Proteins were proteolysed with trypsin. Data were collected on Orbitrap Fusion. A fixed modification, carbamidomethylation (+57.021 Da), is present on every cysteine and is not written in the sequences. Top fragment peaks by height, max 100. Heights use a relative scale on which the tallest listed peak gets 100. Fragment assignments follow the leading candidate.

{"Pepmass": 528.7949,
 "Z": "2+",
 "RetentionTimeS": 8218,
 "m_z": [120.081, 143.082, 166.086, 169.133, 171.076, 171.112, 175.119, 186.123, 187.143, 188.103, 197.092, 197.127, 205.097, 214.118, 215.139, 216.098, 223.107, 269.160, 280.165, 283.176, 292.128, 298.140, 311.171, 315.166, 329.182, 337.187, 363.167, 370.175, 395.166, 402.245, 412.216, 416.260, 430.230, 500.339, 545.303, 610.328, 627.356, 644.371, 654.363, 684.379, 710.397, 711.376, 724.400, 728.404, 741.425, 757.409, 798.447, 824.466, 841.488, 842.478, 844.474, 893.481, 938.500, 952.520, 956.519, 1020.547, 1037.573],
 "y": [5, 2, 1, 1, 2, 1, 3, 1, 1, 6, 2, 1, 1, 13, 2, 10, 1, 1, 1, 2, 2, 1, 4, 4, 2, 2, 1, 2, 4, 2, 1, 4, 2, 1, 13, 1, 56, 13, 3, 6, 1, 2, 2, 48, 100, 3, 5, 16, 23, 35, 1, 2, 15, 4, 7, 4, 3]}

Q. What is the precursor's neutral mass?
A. 1055.575 Da, which is the difference m/z − 1.00728 multiplied by 2.

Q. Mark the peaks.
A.
175.119  y1
188.103  a2
216.098  b2
311.171  b3-H2O
329.182  b3
402.245  y4
412.216  b4-H2O
430.230  b4
610.328  y6-NH3
627.356  y6
710.397  y7-H2O
711.376  y7-NH3
728.404  y7
824.466  y8-NH3
841.488  y8

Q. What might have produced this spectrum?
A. NTITPQGLGR [99%]

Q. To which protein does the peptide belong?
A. Formate acetyltransferase (pflB_2, A0A6N2T9P5), residues 666 to 675 (not unique: other genes encoding it, 2).

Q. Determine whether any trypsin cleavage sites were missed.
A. Missed cleavages: none.